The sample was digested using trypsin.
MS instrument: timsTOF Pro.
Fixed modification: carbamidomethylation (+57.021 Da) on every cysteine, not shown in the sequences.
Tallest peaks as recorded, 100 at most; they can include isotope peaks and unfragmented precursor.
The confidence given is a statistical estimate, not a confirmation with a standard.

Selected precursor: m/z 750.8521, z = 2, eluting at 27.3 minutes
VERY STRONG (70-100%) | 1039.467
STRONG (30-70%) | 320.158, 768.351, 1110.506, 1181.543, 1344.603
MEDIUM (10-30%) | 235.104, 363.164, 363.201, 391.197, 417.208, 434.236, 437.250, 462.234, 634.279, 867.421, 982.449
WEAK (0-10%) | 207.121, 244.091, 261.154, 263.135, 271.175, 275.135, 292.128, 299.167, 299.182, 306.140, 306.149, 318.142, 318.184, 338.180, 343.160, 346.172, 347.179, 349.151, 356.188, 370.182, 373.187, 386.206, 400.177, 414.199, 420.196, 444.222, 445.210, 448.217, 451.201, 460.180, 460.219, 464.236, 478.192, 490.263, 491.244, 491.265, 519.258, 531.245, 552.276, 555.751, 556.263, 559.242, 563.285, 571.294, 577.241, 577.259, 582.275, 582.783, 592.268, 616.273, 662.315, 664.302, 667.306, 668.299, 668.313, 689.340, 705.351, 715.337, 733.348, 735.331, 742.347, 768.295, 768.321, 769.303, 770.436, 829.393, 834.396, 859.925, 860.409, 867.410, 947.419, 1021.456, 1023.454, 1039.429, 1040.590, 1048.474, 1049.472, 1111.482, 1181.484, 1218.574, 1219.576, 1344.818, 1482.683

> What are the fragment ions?
338.180 [y2]; 437.250 [y3]; 552.276 [y4]; 667.306 [y5]; 768.351 [y6]; 867.421 [y7]; 982.449 [y8]; 1039.467 [y9]; 1110.506 [y10]; 555.751 [y10(2+)]; 1181.543 [y11]; 1344.603 [y12]; 320.158 [b3]; 391.197 [b4]; 462.234 [b5]; 519.258 [b6]; 634.279 [b7]; 733.348 [b8]; 834.396 [b9]; 1021.456 [y9-18]; 582.275 [y11-18(2+)]; 664.302 [y12-17(2+)]; 373.187 [b4-18]; 444.222 [b5-18]; 616.273 [b7-18]; 715.337 [b8-18]; 363.201 [a4]; 434.236 [a5]; 705.351 [a8]; 742.347 [precursor-17(2+)]; 244.091 [int(AGD)]; 343.160 [int(AGDV)]; 363.164 [int(YAAG)]; 668.313 [y5 M+1]

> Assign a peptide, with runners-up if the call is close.
GVYAAGDVTDDVYR, 99%

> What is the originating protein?
Thioredoxin reductase (CCNA_02964, A0A0H3CAF0), residues 279 to 292.

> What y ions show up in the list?
y2, y3, y4, y5, y6, y7, y8, y9, y10, y11 and y12.